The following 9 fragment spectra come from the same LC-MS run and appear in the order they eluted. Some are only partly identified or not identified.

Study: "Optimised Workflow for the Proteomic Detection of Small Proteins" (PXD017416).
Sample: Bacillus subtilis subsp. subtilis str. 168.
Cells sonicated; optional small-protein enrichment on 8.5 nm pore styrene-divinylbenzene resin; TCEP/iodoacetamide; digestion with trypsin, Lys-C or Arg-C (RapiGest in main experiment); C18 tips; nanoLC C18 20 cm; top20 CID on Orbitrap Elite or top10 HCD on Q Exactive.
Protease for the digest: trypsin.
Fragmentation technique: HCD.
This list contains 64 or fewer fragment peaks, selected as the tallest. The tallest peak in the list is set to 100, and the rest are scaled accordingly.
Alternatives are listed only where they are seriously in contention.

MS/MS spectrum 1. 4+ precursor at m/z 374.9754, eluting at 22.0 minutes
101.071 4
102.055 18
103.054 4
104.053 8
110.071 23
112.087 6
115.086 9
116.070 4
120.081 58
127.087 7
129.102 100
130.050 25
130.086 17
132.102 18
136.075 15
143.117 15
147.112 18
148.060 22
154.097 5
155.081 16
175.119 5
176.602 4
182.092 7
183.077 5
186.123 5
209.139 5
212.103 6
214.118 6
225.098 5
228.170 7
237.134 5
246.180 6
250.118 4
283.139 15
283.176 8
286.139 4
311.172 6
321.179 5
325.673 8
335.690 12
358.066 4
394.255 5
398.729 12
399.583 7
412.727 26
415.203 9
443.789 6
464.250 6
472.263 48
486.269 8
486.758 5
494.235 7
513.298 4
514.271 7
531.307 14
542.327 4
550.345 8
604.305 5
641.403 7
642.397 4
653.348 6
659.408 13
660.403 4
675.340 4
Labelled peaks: 147.112: y1 +K, 246.180: y2 +V, 659.408: y6, 394.255: y7++ +K, 443.789: y8++ +V, 550.345: y11++ +GGV, 399.583: y12+++ +P, 129.102: y1-H2O, 130.086: y1-NH3, 228.170: y2-H2O, 513.298: y5-H2O, 641.403: y6-H2O, 182.092: b2-H2O, 183.077: b2-NH3, 283.139: b3-H2O, 494.235: b6-H2O, 101.071: a1, 102.055: immonium E
Likeliest peptide: QATPGGVVKKGEVVK (near certain)
Modifications: none
Bond coverage: 7 of 14
From protein: Large ribosomal subunit protein uL14 (rplN, P12875)

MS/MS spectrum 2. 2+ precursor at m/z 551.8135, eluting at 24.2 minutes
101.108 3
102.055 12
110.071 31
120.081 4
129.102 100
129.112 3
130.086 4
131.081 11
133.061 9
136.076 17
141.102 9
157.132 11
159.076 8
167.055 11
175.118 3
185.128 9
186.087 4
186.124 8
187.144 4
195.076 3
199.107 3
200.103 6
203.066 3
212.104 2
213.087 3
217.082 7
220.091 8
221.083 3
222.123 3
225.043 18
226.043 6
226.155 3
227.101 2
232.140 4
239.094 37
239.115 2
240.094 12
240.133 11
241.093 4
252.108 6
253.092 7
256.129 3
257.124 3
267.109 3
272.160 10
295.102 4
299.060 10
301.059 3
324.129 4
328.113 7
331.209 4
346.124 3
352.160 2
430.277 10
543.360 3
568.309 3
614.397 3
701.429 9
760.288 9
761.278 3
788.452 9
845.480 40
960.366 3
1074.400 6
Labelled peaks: 175.118: y1 +R, 232.140: y2 +G, 331.209: y3 +V, 430.277: y4 +V, 543.360: y5 +I, 614.397: y6 +A, 701.429: y7 +S, 845.480: y9 +GS, 240.133: b2-H2O, 102.055: a1, 101.108: immonium K, 129.112: immonium R
Likeliest peptide: EKGSSAIVVGR (near certain)
Modifications: none
Bond coverage: 8 of 10
From protein: Orotidine 5'-phosphate decarboxylase (pyrF, P25971)

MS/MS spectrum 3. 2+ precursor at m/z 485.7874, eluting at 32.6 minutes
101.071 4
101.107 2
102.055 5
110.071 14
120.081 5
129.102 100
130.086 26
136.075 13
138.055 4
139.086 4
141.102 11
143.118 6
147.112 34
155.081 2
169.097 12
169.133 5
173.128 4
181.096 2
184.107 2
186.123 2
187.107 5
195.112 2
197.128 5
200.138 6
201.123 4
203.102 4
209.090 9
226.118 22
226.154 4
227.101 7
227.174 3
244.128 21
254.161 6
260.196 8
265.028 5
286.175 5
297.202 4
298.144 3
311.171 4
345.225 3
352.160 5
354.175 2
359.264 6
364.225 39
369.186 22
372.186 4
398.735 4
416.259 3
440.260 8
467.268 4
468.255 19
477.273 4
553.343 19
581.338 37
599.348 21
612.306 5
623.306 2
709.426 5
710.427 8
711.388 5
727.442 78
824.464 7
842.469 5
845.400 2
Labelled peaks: 147.112: y1 +K, 260.196: y2 +L, 359.264: y3 +V, 727.442: y6 +PRD, 364.225: y6++, 842.469: y7 +D, 244.128: b2 +KD, 612.306: b5 +PRD, 824.464: b7 +VL, 129.102: y1-H2O, 130.086: y1-NH3, 709.426: y6-H2O, 226.118: b2-H2O, 227.101: b2-NH3, 298.144: b5-NH3++, 101.107: a1, 477.273: precursor-NH3++, 254.161: internal PR, 369.186: internal DPR, 468.255: internal PRDV, 581.338: internal PRDVL
Likeliest peptide: KDPRDVLK (likely)

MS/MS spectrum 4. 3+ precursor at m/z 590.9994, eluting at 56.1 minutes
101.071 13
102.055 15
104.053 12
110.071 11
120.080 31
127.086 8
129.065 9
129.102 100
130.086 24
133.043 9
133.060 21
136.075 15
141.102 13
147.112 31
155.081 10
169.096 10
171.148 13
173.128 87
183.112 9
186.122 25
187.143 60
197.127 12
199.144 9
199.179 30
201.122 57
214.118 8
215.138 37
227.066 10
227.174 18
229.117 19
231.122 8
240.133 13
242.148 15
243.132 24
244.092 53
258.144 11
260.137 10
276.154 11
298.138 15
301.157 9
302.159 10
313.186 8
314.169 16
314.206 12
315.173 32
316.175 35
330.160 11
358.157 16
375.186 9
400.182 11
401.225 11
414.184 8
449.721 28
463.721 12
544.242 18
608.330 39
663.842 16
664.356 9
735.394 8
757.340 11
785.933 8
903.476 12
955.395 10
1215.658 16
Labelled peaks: 147.112: y1 +K, 276.154: y2 +E, 903.476: y7, 1215.658: y10 +PSK, 608.330: y10++, 785.933: y13++ +LLE, 201.122: b2 +SL, 314.206: b3 +L, 129.102: y1-H2O, 130.086: y1-NH3, 258.144: y2-H2O, 663.842: y11-H2O++, 183.112: b2-H2O, 173.128: a2, 313.186: internal PSK, 101.071: immonium Q, 102.055: immonium E
Likeliest peptide: SLLLEPSKEQIKEEK (very likely)
Modifications: none
Bond coverage: 6 of 14
From protein: Phosphoribosylformylglycinamidine synthase subunit PurL (purL, P12042)

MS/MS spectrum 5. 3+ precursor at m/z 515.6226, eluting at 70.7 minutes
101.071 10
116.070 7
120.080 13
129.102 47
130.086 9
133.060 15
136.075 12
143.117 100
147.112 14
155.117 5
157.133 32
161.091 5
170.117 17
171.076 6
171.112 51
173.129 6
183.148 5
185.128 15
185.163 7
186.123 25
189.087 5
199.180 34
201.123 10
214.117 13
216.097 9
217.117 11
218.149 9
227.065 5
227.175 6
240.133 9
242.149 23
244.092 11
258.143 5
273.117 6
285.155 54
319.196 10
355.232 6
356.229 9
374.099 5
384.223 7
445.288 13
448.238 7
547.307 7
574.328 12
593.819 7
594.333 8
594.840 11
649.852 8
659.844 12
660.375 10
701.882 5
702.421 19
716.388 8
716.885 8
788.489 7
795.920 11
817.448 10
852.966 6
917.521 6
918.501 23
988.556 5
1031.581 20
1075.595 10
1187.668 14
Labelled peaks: 147.112: y1 +K, 218.149: y2 +A, 319.196: y3 +T, 448.238: y4 +E, 547.307: y5 +V, 788.489: y7 +KI, 917.521: y8 +E, 988.556: y9 +A, 1075.595: y10 +S, 659.844: y12++ +DQ, 716.388: y13++ +L, 227.175: b2 +IL, 129.102: y1-H2O, 130.086: y1-NH3, 201.123: y2-NH3, 593.819: y11-NH3++, 199.180: a2, 101.071: immonium Q, 716.885: y13++ M+1
Likeliest peptide: ILDQSAEKIVETAK (near certain)
Modifications: none
Bond coverage: 11 of 13
From protein: Small ribosomal subunit protein uS10 (rpsJ, P21471)

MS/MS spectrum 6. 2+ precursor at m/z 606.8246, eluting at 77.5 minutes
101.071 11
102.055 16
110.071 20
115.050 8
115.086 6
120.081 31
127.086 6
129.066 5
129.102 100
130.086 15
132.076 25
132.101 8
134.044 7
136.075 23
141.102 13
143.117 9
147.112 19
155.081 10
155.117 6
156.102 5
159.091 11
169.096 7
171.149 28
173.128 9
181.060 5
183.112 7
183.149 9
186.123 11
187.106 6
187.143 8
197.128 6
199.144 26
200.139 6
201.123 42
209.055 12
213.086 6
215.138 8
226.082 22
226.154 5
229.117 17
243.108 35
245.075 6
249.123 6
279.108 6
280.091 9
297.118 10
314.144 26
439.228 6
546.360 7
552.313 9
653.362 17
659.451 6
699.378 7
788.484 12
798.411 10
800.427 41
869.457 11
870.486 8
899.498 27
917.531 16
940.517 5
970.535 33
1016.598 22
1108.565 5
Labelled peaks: 439.228: y3 +YRT, 552.313: y4 +I, 653.362: y5 +T, 800.427: y6 +F, 899.498: y7 +V, 970.535: y8 +A, 243.108: b2 +NQ, 314.144: b3 +A, 102.055: y1-H2O, 226.082: b2-NH3, 297.118: b3-NH3, 101.071: immonium Q, 120.081: immonium F, 136.075: immonium Y
Likeliest peptide: NQAVFTIYRT (near certain)
Modifications: none
Bond coverage: 6 of 9
From protein: Uncharacterized protein YpmA (ypmA, P54395)

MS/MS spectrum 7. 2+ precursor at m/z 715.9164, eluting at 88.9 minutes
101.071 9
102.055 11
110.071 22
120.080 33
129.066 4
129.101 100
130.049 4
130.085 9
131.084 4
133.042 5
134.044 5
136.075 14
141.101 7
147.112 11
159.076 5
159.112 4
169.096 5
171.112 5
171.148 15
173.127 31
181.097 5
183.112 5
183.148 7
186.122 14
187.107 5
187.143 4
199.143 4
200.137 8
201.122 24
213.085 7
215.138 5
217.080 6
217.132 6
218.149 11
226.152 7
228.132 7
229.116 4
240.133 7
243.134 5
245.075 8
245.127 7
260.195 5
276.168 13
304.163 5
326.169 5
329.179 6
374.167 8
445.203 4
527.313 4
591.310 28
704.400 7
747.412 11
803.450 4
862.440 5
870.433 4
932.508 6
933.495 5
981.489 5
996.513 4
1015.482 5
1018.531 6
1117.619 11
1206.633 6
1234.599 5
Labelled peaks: 147.112: y1 +K, 218.149: y2 +A, 591.310: y5 +PFE, 704.400: y6 +L, 932.508: y8 +EV, 1117.619: y10 +GK, 201.122: b2 +SL, 129.101: y1-H2O, 130.085: y1-NH3, 200.137: y2-H2O, 329.179: y3-H2O, 183.112: b2-H2O, 173.127: a2, 374.167: internal PFE, 445.203: internal PFEA, 102.055: immonium E, 120.080: immonium F
Likeliest peptide: SLIGKEVLPFEAK (near certain)
Modifications: none
Bond coverage: 7 of 12
From protein: Alkyl hydroperoxide reductase C (ahpC, P80239)

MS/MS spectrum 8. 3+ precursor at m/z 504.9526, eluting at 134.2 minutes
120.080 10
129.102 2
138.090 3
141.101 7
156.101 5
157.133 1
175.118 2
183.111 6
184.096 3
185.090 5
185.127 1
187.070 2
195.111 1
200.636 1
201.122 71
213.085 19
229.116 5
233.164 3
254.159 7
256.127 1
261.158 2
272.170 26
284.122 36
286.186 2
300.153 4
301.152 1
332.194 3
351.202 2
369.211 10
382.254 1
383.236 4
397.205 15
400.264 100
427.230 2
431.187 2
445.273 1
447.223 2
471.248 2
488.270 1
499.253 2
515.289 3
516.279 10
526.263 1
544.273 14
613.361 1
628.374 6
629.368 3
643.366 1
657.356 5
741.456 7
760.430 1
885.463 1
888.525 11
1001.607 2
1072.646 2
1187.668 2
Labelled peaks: 400.264: y3 +PRK, 200.636: y3++, 515.289: y4 +D, 628.374: y5 +I, 741.456: y6 +I, 888.525: y7 +F, 1001.607: y8 +L, 1072.646: y9 +A, 1187.668: y10 +D, 229.116: b2 +DL, 885.463: b8, 129.102: y1-H2O, 286.186: y2-NH3, 382.254: y3-H2O, 383.236: y3-NH3, 201.122: a2, 157.133: internal AL-CO, 185.090: internal PD-CO, 185.127: internal AL, 187.070: internal DA, 213.085: internal PD, 233.164: internal LF-CO, 254.159: internal PR, 261.158: internal LF, 284.122: internal PDA, 300.153: internal DAL, 332.194: internal ALF, 397.205: internal LPDA, 447.223: internal DALF, 544.273: internal PDALF, 657.356: internal PDALFI, 120.080: immonium F
Likeliest peptide: DLPDALFIIDPRK (near certain)
Modifications: none
Bond coverage: 9 of 12
From protein: Small ribosomal subunit protein uS2 (rpsB, P21464)

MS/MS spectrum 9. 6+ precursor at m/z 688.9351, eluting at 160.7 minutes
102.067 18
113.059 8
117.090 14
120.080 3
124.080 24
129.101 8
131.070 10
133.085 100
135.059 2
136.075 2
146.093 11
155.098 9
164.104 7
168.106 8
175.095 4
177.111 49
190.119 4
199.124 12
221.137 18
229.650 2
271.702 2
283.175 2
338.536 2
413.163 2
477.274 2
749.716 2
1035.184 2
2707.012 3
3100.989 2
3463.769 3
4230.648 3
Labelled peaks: -
Likeliest peptide: no peptide assigned